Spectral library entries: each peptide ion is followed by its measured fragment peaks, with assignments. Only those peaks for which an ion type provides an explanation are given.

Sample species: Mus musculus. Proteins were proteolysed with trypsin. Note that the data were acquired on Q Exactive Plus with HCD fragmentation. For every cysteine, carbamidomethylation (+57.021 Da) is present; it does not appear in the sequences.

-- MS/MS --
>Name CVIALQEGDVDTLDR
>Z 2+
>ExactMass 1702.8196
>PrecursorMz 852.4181
# MZ|abundance|Annotation
133.0429|396|a1
175.1188|273|y1
185.1282|93|int. IA
232.1111|999|a2
242.1499|49|int. LQ
260.1061|953|b2
284.1970|41|int. VIA
290.1458|44|y2
345.1956|77|a3
373.1890|451|b3
444.2277|360|b4
504.2770|290|y4
557.3106|58|b5
619.3039|117|y5
718.3741|272|y6
833.4055|65|y7
890.4207|462|y8
1001.4562|64|y9-H2O
1019.4633|446|y9
1129.5126|116|y10-H2O
1130.4960|304|y10-NH3
1147.5210|450|y10
1260.6056|509|y11
1331.6437|574|y12
1444.7246|291|y13
Estimated probability: 99%

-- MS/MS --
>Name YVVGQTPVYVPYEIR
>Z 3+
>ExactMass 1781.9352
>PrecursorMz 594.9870
# MZ|abundance|Annotation
136.0755|624|Imm-Y
169.1332|200|int. PV-CO
175.1188|186|y1
197.1283|116|int. PV
230.1133|65|int. QT
235.1434|239|a2
263.1389|120|b2
288.2027|198|y2
339.1831|172|y5++
360.1930|52|int. PVY
386.2032|49|int. VGQT
390.1643|67|int. PYE
417.2462|69|y3
580.3084|175|y4
630.3215|53|b6-H2O
648.3320|101|b6
660.3339|67|y5-NH3
677.3609|999|y5
759.4012|83|y6-NH3
776.4296|110|y6
844.4561|87|b8
939.4933|192|y7
1135.6168|80|y9
Estimated probability: 99%